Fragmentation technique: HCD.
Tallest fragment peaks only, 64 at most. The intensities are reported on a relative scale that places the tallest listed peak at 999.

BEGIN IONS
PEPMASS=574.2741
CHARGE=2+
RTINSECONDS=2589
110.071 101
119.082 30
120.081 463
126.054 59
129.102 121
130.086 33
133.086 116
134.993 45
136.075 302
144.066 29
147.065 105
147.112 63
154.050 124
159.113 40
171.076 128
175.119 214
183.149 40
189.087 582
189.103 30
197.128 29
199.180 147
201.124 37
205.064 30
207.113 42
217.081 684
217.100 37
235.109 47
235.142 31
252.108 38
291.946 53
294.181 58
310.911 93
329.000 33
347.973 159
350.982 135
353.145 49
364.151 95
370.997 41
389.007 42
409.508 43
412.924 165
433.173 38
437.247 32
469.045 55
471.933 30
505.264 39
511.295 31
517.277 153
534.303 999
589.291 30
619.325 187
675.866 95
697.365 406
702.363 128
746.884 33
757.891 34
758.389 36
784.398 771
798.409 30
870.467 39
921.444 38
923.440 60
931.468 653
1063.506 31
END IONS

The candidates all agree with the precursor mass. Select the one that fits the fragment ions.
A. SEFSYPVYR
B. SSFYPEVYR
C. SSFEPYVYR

The answer is SEFSYPVYR, option A.

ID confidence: 0.99
Marked peaks:
m/z 175.119: y1
m/z 437.247: y3
m/z 534.303: y4
m/z 697.365: y5
m/z 784.398: y6
m/z 931.468: y7
m/z 217.081: b2
m/z 364.151: b3
m/z 517.277: y4-NH3
m/z 433.173: b4-H2O
m/z 189.087: a2
m/z 197.128: int(PV)
m/z 207.113: int(FS-CO)
m/z 235.109: int(FS)
m/z 120.081: imm F
m/z 136.075: imm Y